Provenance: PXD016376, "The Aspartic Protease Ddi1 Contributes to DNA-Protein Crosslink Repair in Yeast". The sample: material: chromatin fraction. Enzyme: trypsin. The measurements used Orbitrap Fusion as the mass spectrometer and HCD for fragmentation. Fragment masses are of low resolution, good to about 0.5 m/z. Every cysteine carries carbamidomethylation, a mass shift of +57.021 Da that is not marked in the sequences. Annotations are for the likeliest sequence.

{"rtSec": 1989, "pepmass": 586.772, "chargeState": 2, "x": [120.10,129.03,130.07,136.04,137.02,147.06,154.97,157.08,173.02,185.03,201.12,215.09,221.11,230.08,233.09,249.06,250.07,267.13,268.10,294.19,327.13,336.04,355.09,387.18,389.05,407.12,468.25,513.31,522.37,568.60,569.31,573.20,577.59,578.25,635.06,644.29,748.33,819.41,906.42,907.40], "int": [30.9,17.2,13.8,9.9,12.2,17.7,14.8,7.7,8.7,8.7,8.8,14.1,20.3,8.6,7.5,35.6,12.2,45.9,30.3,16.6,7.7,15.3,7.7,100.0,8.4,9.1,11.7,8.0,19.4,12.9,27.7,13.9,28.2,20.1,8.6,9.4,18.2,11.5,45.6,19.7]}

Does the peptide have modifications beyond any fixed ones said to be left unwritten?
No, there is none to report.

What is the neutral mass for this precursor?
1171.529 Da, found by subtracting 1.00728 from the m/z and multiplying the difference by 2.

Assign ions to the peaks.
120.10 Imm-F, 129.03 y1-H2O, 136.04 Imm-Y, 147.06 y1, 249.06 b2-H2O, 267.13 b2, 294.19 y2, 336.04 b3-H2O, 407.12 b4-H2O, 513.31 y9-H2O^2+, 522.37 y9^2+, 577.59 prec-H2O^2+, 748.33 y6, 819.41 y7, 906.42 y8, 907.40 y8 isotope

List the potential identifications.
EHSAYGSFFK
Reliability: confident, 99%

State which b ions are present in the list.
b2.

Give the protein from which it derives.
ATP-dependent RNA helicase DBP3 (DBP3, P20447), residues 500 to 509.

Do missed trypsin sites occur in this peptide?
No, none.

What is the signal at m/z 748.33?
m/z 748.33 is identified as y6, representing the last 6 residues (YGSFFK), charge 1+.